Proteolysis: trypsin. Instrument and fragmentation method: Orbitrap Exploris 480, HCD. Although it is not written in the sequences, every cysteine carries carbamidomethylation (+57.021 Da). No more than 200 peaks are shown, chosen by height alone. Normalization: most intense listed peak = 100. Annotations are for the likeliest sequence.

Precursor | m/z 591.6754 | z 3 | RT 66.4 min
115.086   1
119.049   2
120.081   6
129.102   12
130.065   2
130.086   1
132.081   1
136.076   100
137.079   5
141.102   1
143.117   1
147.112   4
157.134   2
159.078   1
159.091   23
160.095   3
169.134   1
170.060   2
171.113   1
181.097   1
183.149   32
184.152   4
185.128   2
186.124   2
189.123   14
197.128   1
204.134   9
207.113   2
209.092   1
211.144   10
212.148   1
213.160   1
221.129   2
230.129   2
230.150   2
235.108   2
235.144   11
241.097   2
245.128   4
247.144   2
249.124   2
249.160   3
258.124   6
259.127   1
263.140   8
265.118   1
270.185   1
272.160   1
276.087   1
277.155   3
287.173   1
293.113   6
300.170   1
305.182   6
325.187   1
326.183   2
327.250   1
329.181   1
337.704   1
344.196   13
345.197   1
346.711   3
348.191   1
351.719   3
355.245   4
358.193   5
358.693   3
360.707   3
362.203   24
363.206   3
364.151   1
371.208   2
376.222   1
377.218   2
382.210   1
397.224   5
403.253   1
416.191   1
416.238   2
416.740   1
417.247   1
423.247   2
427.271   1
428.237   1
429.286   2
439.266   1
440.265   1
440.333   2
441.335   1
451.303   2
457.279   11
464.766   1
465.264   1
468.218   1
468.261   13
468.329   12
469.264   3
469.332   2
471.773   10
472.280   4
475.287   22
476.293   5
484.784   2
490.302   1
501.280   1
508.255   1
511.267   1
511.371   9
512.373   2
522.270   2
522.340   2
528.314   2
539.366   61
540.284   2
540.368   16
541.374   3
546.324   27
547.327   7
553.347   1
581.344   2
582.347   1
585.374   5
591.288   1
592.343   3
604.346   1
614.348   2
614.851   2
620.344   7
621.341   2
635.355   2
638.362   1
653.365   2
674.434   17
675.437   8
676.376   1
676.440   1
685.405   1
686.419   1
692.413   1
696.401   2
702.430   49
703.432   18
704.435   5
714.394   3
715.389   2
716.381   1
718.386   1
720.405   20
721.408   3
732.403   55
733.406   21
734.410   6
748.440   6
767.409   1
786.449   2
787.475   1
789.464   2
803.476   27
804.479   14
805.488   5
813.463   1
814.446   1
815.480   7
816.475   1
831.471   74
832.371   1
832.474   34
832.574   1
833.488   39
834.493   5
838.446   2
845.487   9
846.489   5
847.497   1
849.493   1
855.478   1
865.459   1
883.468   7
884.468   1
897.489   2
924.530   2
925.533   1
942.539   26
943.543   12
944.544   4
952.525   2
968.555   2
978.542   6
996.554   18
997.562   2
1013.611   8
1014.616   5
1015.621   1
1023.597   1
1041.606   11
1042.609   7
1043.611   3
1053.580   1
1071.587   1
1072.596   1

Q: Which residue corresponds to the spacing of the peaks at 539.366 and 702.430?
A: The spacing of 163.064 matches tyrosine (Y), whose residue mass is 163.063.

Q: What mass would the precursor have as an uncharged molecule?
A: 1772.004 Da, i.e. (m/z − 1.00728) × 3.

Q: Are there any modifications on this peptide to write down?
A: No modifications to list.

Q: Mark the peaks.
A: y1 +K 147.112; y2 +G 204.134; y3 +T 305.182; y4 +G 362.203; y5 +I 475.287; y6 +A 546.324; y7 +W 732.403; y8 +I 845.487; y8(2+) 423.247; y9 +P 942.539; y9(2+) 471.773; y10 +E 1071.587; b3 +RVV 355.245; b4 +I 468.329; b5 +A 539.366; b5(2+) 270.185; b6 +Y 702.430; b6(2+) 351.719; b7 +E 831.471; b7(2+) 416.238; b8(2+) +P 464.766; b9 +I 1041.606; b10(2+) +W 614.348; y1-H2O 129.102; y1-NH3 130.086; y2-H2O 186.124; y3-H2O 287.173; y4-H2O 344.196; y5-H2O 457.279; y6-H2O 528.314; y7-H2O 714.394; y7-NH3(2+) 358.193; y9-H2O 924.530; y10-H2O 1053.580; b2-NH3(2+) 120.081; b4-NH3 451.303; b5-NH3 522.340; b6-NH3 685.405; b7-H2O 813.463; b7-NH3 814.446; b9-H2O 1023.597; a3 327.250; a4 440.333; a5 511.371; a6 674.434; a7 803.476; a9 1013.611; internal-IG-CO 143.117; internal-IA-CO 157.134; internal-GT 159.078; internal-IG 171.113; internal-PI-CO 183.149; internal-IA 185.128; internal-AY-CO 207.113; internal-PI 211.144; internal-VI 213.160; internal-WA-CO 230.129; internal-AY 235.108; internal-WA 258.124; internal-YE-CO 265.118; internal-IGT 272.160; internal-YE 293.113; internal-IW 300.170; internal-IGTG 329.181; internal-IAY 348.191; internal-AYE 364.151; internal-IWA 371.208; internal-PIW 397.224; internal-PIWA 468.261; internal-PIWAI 581.344; internal-PIWAIG 638.362; imm Y 136.076; imm W 159.091; imm Y+i 137.079; imm W+i 160.095; internal-PI-CO+i 184.152; internal-PI+i 212.148; internal-WA+i 259.127; y4-H2O+i 345.197; y7-NH3(2+)+i 358.693; y4+i 363.206; b7(2+)+i 416.740; a4+i 441.335; b8(2+)+i 465.264; internal-PIWA+i 469.264; b4+i 469.332; y5+i 476.293; a5+i 512.373; b5+i 540.368; b5+2i 541.374; y6+i 547.327; internal-PIWAI+i 582.347; b10(2+)+i 614.851; a6+i 675.437; a6+2i 676.440; b6+i 703.432; b6+2i 704.435; y7+i 733.406; y7+2i 734.410; a7+i 804.479; a7+2i 805.488; b7+i 832.474; y8+i 846.489; y8+2i 847.497; y9-H2O+i 925.533; y9+i 943.543; y9+2i 944.544; a9+i 1014.616; a9+2i 1015.621; b9+i 1042.609; b9+2i 1043.611; y10+i 1072.596

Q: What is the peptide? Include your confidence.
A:
  RVVIAYEPIWAIGTGK	high, 99%

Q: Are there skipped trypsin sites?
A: Cleavage was missed after R1, for a total of 1.

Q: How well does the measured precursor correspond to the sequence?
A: Error in ppm: +3.3 (calculated m/z 591.6734).

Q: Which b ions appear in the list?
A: b3, b4, b5, b6, b7, b8, b9 and b10.